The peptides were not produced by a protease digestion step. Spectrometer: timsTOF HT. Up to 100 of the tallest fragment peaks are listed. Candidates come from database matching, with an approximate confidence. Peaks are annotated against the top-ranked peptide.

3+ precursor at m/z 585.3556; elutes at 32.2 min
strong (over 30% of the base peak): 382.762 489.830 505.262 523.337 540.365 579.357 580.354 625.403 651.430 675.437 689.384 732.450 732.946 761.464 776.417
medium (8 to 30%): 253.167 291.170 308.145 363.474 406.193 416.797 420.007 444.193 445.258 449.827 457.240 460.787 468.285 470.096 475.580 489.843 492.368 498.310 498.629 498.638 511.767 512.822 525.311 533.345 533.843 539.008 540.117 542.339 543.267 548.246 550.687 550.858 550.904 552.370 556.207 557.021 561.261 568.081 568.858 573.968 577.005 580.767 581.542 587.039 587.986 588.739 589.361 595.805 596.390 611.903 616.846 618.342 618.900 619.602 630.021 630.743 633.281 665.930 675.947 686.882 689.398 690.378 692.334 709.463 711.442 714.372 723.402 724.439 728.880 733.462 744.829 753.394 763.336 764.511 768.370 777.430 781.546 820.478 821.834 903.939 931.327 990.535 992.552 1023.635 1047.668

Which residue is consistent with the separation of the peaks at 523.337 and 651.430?
gap=128.093; residue=lysine (K); residue mass=128.095

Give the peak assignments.
291.170  y3
406.193  y4
505.262  y5
618.342  y6
689.384  y7
776.417  y8
445.258  y9(2+)
990.535  y10
523.337  b5
651.430  b6
764.511  b7
382.762  b7(2+)
489.830  b9(2+)
533.345  b10(2+)
568.858  b11(2+)
625.403  b12(2+)
732.450  b14(2+)
253.167  b2-NH3
1047.668  b10-H2O
665.930  b13-H2O(2+)
579.357  prec-H2O(3+)
732.946  b14(2+)+i

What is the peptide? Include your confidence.
LRPGVKLTLSALVDGKS
Conf.: 99%
Could also be: -